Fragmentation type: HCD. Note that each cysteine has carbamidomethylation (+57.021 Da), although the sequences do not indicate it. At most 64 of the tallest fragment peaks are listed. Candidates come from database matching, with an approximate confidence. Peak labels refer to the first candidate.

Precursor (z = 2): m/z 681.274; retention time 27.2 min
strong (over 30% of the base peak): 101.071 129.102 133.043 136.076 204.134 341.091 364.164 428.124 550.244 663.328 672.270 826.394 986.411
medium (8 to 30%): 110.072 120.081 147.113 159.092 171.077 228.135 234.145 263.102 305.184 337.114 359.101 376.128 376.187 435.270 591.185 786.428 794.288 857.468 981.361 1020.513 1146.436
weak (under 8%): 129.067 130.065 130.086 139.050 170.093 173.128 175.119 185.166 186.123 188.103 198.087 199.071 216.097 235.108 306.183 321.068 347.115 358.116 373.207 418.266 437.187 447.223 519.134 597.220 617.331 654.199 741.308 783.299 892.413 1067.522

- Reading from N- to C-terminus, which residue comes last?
  Residue: lysine (K).

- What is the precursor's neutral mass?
  The calculation (m/z − 1.00728) × 2 returns 1360.533 Da.

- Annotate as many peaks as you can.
  y1 +K = 147.113 | y2 +G = 204.134 | y3 +C = 364.164 | y4 +W = 550.244 | y5 +L = 663.328 | y6 +Y = 826.394 | y7 +C = 986.411 | b2 +QS = 216.097 | b3 +C = 376.128 | y1-H2O = 129.102 | y1-NH3 = 130.086 | y2-H2O = 186.123 | b2-H2O = 198.087 | b2-NH3 = 199.071 | b3-H2O = 358.116 | b3-NH3 = 359.101 | b4-NH3 = 519.134 | b6-H2O = 794.288 | b7-NH3 = 981.361 | a1 = 101.071 | a2 = 188.103 | parent-H2O(2+) = 672.270 | int(CC) = 321.068 | int(WC) = 347.115 | int(CYL) = 437.187 | int(CCYL) = 597.220 | imm(C(cam)) = 133.043 | imm(Y) = 136.076 | imm(W) = 159.092

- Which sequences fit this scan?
    QSCCYLWCGK [99%]

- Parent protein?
  Villin-1 (VIL1, P09327), residues 551 to 560.

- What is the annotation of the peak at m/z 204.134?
  m/z 204.134 is assigned as y2, that is, the last 2 residues (GK), charge 1+.

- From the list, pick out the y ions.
  y1, y2, y3, y4, y5, y6 and y7.

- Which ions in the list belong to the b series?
  b2 and b3.